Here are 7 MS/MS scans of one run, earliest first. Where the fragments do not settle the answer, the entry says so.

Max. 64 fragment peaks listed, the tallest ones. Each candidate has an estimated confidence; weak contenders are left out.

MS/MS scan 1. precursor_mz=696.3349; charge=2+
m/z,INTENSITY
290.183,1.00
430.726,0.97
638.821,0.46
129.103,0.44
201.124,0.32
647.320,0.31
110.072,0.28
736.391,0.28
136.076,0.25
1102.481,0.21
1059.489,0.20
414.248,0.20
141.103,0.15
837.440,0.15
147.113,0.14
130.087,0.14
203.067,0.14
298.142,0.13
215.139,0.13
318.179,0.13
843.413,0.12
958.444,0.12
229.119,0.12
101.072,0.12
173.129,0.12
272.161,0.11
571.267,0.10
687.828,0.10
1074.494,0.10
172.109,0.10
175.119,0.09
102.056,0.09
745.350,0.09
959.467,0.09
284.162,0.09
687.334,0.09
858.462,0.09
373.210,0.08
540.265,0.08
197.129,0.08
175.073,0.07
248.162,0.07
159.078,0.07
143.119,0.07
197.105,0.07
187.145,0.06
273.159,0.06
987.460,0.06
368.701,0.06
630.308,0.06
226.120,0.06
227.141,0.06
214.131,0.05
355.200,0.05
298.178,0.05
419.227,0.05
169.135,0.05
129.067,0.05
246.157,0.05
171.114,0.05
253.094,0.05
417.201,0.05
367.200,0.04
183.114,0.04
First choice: DSLTDGRPMETR[+14.0157], 85%; else something unlisted, 15%
Formula: C55H94N18O22S
Monoisotopic mass: 1390.6511 Da
Precursor error: +3.0 ppm
Backbone bonds with an ion: 7 of 11
Peak assignments:
immonium E 102.056
y1-NH3 172.109
int. SL-CO 173.129
a2 175.073
int. SL-H2O 183.114
int. LT-CO 187.145
int. LT-H2O 197.129
int. SL 201.124
b2 203.067
int. GR 214.131
int. LT 215.139
y2-NH3 273.159
y2 290.183
b3-H2O 298.142
b4 417.201
y3 419.227
y7(2+) 430.726
y11-NH3(2+) 630.308
y11(2+) 638.821
y5 647.320
precursor-H2O(2+) 687.334
precursor-NH3(2+) 687.828
b7 745.350
y7-NH3 843.413
y8-NH3 958.444
y9-NH3 1059.489
a10 1074.494
b10 1102.481

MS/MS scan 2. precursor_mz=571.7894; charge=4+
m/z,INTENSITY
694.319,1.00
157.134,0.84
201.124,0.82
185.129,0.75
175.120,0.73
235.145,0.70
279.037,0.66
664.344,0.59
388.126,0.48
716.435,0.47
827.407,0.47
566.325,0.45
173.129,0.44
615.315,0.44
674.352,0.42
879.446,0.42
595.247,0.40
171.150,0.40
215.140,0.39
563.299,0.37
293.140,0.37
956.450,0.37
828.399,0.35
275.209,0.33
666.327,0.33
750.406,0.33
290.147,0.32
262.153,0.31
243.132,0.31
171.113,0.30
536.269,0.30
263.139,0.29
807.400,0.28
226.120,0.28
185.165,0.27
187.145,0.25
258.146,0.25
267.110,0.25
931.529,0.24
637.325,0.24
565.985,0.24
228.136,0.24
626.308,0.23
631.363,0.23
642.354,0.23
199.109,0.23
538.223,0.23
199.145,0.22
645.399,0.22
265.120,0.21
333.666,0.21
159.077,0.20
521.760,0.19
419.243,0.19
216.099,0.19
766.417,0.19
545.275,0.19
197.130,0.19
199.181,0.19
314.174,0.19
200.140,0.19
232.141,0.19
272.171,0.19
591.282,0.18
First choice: AAEHEGVIEPTQELM[+15.9949]KDIEK as its M+1 isotope, 85%; else something unlisted, 15%
Formula: C97H159N25O36S
Monoisotopic mass: 2282.1100 Da
Backbone bonds with an ion: 5 of 19
Peak assignments:
y2-H2O 258.146
b5 538.223
b6 595.247
y11(2+) 674.352
b7 694.319
b8 807.400

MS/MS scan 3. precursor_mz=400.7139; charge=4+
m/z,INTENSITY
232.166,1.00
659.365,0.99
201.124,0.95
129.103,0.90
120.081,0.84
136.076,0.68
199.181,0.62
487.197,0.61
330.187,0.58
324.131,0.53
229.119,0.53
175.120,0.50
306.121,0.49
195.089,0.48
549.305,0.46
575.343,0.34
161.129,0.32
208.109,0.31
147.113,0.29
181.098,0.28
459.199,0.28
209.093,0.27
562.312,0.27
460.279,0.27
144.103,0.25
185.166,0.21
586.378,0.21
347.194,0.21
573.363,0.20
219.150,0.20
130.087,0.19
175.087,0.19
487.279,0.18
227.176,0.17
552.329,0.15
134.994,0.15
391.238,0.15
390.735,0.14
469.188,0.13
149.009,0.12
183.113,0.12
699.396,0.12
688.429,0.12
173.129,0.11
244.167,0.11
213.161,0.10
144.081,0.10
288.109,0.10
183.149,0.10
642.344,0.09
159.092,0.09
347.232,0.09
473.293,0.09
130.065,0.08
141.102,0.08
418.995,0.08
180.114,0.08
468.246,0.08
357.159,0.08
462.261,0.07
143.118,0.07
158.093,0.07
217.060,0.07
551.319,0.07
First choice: HGEYLDLLPGW[+15.9949]KR, 70%; else something unlisted, 30%
Peak assignments:
immonium Y 136.076
y1-NH3 158.093
immonium W 159.092
y1 175.120
b2 195.089
b3-H2O 306.121
b3 324.131
y5(2+) 330.187
int. PGW[+15.9949] 357.159
a4 459.199
b4-H2O 469.188
b4 487.197
y3-H2O 487.279
y4 562.312
y5-NH3 642.344
y5 659.365

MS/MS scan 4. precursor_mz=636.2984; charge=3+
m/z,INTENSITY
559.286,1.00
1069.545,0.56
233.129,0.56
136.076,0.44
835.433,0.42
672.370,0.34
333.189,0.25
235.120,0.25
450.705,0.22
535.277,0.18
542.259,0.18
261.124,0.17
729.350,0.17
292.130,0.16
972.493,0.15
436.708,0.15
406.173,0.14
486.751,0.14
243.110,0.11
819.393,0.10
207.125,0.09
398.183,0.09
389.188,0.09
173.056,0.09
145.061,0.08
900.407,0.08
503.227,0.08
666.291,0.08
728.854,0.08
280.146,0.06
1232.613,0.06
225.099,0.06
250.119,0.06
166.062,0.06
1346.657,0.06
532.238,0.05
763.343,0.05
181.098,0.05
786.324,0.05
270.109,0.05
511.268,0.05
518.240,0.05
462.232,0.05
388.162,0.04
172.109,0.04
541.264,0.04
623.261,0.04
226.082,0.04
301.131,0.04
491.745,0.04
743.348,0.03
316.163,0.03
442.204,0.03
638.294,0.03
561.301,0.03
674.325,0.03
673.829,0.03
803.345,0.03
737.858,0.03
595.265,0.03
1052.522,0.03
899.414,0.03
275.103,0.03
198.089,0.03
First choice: GDPYQNYPHYIPEGSR[+14.0157], 90%
Formula: C86H119N23O27
Monoisotopic mass: 1905.8646 Da
Precursor error: +4.6 ppm
Backbone bonds with an ion: 12 of 15
Peak assignments:
immonium Y 136.076
a2 145.061
y1-NH3 172.109
b2 173.056
int. PH-CO 207.125
int. PY-CO 233.129
int. PH 235.120
int. QN 243.110
int. PY 261.124
b3 270.109
y5(2+) 280.146
int. YQ 292.130
int. HY 301.131
y3-NH3 316.163
y3 333.189
int. YPH 398.183
int. YQN 406.173
y4 462.232
y8(2+) 486.751
int. PYQN 503.227
int. PHYI 511.268
y9(2+) 535.277
y5-NH3 542.259
y5 559.286
b11-NH3(2+) 666.291
y6 672.370
y11(2+) 673.829
y11(2+) 13C 674.325
y12-H2O(2+) 728.854
y12-NH3(2+) 729.350
y12(2+) 737.858
int. PYQNYP 763.343
y13(2+) 819.393
y7 835.433
y8 972.493
y9-NH3 1052.522
y9 1069.545
y10 1232.613
y11 1346.657

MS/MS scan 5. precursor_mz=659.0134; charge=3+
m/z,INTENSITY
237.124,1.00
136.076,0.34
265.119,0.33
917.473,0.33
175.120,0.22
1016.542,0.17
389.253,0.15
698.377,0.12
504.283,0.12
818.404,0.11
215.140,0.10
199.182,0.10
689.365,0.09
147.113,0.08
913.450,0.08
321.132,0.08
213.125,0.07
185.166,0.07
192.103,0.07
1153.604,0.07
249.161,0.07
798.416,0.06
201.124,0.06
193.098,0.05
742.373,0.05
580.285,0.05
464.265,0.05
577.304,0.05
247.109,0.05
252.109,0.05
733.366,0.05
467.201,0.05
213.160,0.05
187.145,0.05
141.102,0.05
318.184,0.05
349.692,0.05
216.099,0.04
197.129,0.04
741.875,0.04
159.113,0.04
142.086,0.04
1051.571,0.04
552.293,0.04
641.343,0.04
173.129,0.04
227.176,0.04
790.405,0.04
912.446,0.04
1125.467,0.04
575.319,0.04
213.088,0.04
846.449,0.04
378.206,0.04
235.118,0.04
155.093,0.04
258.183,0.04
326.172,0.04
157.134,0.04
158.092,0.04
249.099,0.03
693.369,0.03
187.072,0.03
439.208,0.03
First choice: TYILTNNHVVENADTIR as its M+2 isotope, 99%
Formula: C85H137N25O29
Monoisotopic mass: 1972.0014 Da
Backbone bonds with an ion: 12 of 16
Peak assignments:
immonium Y 136.076
y1-NH3 158.092
y1 175.120
int. AD 187.072
int. LT-CO 187.145
int. LT-H2O 197.129
int. IL-CO 199.182
int. LT 215.140
int. TN 216.099
int. IL 227.176
a2 237.124
b2-H2O 247.109
int. NH 252.109
b2 265.119
b3 378.206
y3 389.253
int. TNNH 467.201
y4 504.283
y5 575.319
y10(2+) 577.304
y6 689.365
y13-NH3(2+) 733.366
y13(2+) 741.875
y13(2+) 13C 742.373
y14(2+) 798.416
y7 818.404
y15-NH3(2+) 846.449
y8 917.473
y9 1016.542
y10 1153.604

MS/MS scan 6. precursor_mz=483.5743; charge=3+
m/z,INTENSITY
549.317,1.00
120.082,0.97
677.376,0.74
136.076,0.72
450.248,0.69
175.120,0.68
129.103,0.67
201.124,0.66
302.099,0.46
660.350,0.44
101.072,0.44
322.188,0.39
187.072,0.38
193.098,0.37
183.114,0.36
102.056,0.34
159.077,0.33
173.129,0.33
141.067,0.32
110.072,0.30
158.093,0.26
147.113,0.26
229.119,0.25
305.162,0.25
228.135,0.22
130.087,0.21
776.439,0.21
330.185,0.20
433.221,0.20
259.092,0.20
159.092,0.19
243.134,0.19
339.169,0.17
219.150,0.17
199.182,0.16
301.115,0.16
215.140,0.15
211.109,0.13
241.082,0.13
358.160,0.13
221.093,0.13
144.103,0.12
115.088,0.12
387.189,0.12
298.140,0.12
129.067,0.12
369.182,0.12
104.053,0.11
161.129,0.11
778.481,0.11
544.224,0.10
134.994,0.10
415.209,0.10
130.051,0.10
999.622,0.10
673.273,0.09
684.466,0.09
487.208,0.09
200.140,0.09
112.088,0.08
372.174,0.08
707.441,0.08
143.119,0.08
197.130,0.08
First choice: AN[+0.9840]DLEEVQVQFR, 98%
Formula: C62H97N17O23
Monoisotopic mass: 1447.6943 Da
Precursor error: +4.7 ppm
Backbone bonds with an ion: 9 of 11
Peak assignments:
immonium Q 101.072
immonium E 102.056
immonium R-NH3 112.088
immonium F 120.082
y1-NH3 158.093
a2 159.077
y1 175.120
b2 187.072
int. VQ-CO 200.140
int. DL-CO 201.124
int. LE-CO 215.140
int. VQ 228.135
int. DL 229.119
int. EE-H2O 241.082
int. LE 243.134
int. EE 259.092
b3 302.099
y2-NH3 305.162
y2 322.188
int. DLE 358.160
y3-NH3 433.221
y3 450.248
int. DLEE 487.208
b5 544.224
y4 549.317
y5-NH3 660.350
b6 673.273
y5 677.376
y6 776.439

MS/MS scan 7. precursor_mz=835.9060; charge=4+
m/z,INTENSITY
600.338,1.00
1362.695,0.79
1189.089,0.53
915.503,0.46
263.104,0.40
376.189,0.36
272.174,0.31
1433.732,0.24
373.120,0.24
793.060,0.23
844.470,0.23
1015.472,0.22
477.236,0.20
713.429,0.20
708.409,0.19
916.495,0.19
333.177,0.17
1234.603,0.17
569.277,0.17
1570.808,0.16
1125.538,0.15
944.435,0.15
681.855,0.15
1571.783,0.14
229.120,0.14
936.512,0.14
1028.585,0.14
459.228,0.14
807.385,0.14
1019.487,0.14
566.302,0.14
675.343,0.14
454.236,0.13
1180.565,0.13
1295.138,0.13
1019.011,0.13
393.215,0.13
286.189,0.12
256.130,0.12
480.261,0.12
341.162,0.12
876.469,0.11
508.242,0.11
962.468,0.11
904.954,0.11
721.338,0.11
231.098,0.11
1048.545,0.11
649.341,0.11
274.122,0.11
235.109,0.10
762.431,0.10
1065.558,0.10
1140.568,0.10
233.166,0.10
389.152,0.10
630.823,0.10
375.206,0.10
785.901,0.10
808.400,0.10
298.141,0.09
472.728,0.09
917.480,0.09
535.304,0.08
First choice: TIFDLC[+57.0215]PDPGWLDTHHAPAEEVEYIERK as its M+2 isotope, 90%
Formula: C150H220N38O47S
Monoisotopic mass: 3337.5714 Da
Backbone bonds with an ion: 13 of 27
Peak assignments:
y2-NH3 286.189
int. PAE 298.141
int. PGW 341.162
int. C[+57.0215]PD 373.120
int. IFD 376.189
int. DLC[+57.0215] 389.152
b4-H2O 459.228
b4 477.236
int. PGWLD 569.277
y11(2+) 681.855
y5 708.409
y13(2+) 785.901
y20(3+) 793.060
y15(2+) 904.954
y7 936.512
b8-H2O 944.435
y16(2+) 962.468
y17(2+) 1019.011
y8-NH3 1048.545
y8 1065.558
y19(2+) 1140.568
y20-NH3(2+) 1180.565
y20(2+) 1189.089
y22(2+) 1295.138
y11 1362.695
y12 1433.732
y13 1570.808

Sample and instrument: Species listed for the study: Candidatus Kuenenia stuttgartensis and Candidatus Brocadia sapporoensis. Conditions of this sample: material: enrichment culture biomass. enzyme=trypsin. The spectra come from Q Exactive, and fragmentation was by HCD.